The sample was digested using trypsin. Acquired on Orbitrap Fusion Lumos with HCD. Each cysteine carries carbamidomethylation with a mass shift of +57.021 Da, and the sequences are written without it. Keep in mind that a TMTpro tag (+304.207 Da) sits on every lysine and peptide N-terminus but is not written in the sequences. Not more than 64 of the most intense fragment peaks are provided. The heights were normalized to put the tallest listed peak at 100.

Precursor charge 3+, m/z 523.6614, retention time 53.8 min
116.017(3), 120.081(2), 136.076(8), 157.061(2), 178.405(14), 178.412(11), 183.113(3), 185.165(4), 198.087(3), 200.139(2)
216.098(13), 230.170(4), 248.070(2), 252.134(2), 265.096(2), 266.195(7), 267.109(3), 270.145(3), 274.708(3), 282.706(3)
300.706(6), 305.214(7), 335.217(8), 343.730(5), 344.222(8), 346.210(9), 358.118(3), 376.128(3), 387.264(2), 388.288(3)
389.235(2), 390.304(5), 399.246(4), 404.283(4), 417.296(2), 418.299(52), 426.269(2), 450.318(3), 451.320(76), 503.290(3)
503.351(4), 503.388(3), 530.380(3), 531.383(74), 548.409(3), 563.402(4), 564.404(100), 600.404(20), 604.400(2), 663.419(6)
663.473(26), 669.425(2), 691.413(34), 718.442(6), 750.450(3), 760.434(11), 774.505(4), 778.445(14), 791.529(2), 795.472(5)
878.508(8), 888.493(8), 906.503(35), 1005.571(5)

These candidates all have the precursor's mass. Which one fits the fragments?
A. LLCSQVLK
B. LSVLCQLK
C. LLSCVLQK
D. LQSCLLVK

A, which is LLCSQVLK. Matched b and y ions by option: 11 for A, 6 for B, 5 for C and 4 for D.

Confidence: confident, 99%
Labelled peaks: 198.087 -> internal SQ-H2O | 216.098 -> internal SQ | 248.070 -> internal CS | 282.706 -> y(2)++ | 305.214 -> cleaved tag | 358.118 -> internal CSQ-H2O | 376.128 -> internal CSQ | 390.304 -> a(1) | 418.299 -> b(1) | 451.320 -> y(1) | 503.388 -> a(2) | 531.383 -> b(2) | 564.404 -> y(2) | 663.419 -> a(3) | 663.473 -> y(3) | 691.413 -> b(3) | 750.450 -> a(4) | 760.434 -> b(4)-H2O | 774.505 -> y(4)-NH3 | 778.445 -> b(4) | 791.529 -> y(4) | 878.508 -> a(5) | 888.493 -> b(5)-H2O | 906.503 -> b(5) | 1005.571 -> b(6)